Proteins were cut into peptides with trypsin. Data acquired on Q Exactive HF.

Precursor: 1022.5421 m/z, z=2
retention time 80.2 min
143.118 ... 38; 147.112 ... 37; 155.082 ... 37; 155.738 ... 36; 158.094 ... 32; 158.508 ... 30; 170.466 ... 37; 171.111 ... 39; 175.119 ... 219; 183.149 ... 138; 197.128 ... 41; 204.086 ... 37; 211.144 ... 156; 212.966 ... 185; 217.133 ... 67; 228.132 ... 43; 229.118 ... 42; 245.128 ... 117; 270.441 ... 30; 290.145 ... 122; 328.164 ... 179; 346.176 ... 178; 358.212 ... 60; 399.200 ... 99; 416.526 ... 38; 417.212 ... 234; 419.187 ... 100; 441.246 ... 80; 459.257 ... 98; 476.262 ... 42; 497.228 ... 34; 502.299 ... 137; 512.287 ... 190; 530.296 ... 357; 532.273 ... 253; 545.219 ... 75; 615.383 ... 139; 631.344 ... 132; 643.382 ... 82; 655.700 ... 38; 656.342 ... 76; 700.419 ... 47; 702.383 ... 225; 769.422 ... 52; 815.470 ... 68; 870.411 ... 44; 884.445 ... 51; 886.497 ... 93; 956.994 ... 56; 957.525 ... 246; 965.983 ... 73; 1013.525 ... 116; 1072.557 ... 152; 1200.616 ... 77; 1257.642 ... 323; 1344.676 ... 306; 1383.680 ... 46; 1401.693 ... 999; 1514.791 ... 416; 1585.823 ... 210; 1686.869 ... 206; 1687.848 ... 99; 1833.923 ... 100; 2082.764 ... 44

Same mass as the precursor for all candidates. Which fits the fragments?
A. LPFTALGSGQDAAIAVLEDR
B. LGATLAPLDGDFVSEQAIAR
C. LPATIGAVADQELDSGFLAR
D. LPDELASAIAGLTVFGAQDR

Answer: A
Per candidate, the matched b and y ions number 24 for A, 3 for B, 4 for C and 6 for D.

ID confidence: high, 99%
Annotated peaks:
m/z 143.12: LG-CO internal
m/z 158.09: y1-NH3+
m/z 171.11: LG internal
m/z 175.12: y1+
m/z 183.15: a2+
m/z 211.14: b2+
m/z 217.13: PF-CO internal
m/z 245.13: PF internal
m/z 290.15: y2+
m/z 328.16: PFT-H2O internal
m/z 346.18: PFT internal
m/z 358.21: b3+
m/z 417.21: PFTA internal
m/z 419.19: y3+
m/z 441.25: b4-H2O+
m/z 459.26: b4+
m/z 502.30: a5+
m/z 512.29: b5-H2O+
m/z 530.30: b5+
m/z 532.27: y4+
m/z 615.38: a6+
m/z 631.34: y5+
m/z 643.38: b6+
m/z 702.38: y6+
m/z 769.42: b8-H2O+
m/z 815.47: y7+
m/z 886.50: y8+
m/z 956.99: y19-H2O++
m/z 957.53: y9+
m/z 965.98: y19++
m/z 1013.53: parent-H2O++
m/z 1072.56: y10+
m/z 1200.62: y11+
m/z 1257.64: y12+
m/z 1344.68: y13+
m/z 1383.68: y14-H2O+
m/z 1401.69: y14+
m/z 1514.79: y15+
m/z 1585.82: y16+
m/z 1686.87: y17+
m/z 1833.92: y18+